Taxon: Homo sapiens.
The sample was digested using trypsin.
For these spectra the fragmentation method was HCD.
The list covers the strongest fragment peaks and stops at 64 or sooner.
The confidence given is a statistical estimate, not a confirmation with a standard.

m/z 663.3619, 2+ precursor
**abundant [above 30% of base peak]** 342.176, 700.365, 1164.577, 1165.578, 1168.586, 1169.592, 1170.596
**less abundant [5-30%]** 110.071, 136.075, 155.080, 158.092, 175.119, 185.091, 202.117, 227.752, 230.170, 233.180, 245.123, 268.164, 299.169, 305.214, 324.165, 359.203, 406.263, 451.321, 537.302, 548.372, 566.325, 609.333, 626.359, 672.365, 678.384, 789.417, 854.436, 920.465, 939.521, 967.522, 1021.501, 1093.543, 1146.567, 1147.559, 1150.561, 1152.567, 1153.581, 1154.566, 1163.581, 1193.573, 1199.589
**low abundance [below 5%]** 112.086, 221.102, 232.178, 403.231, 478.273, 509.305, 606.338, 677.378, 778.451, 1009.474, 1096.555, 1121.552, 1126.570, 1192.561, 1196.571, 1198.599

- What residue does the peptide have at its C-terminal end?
  Arginine, symbol R.

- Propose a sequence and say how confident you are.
  1. [+304.2071]-TMYPGLPSR [99%]

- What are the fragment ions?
  - y3-NH3, 342.176
- b3, 700.365
- y6, 626.359
- y1, 175.119
- b5, 854.436
- y3, 359.203
- b2, 537.302
- y6-NH3, 609.333
- y8, 920.465
- b1, 406.263
- b6, 967.522
- tag ion, 305.214
- a3, 672.365
- y2-NH3, 245.123
- y1-NH3, 158.092
- imm. Y, 136.075
- a6, 939.521
- y7, 789.417
- internal PGL, 268.164
- imm. R-NH3, 112.086
- a2, 509.305

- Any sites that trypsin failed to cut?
  Missed sites: 0.

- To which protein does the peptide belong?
  Actin-related protein 2 (ACTR2, P61160), residues 308 to 316.